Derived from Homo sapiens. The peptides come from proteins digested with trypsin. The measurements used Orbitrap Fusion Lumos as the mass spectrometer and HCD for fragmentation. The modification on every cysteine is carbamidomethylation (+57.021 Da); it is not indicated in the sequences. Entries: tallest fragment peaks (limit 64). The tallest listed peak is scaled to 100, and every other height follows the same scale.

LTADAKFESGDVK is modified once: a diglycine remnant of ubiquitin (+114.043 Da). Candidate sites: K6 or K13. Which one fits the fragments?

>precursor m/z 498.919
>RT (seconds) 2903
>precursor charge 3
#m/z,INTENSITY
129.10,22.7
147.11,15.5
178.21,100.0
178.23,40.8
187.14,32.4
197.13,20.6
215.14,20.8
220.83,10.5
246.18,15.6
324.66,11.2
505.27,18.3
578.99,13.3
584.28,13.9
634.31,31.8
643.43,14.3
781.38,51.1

Compatible with y5 at 505.27, y6 at 634.31 and y7 at 781.38: K6. Not compatible: K13. Localized to K6: LTADAK(gg)FESGDVK.

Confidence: confident
Peak labels:
m/z 129.10: y1-H2O
m/z 147.11: y1
m/z 187.14: a2
m/z 197.13: b2-H2O
m/z 215.14: b2
m/z 246.18: y2
m/z 505.27: y5
m/z 634.31: y6
m/z 781.38: y7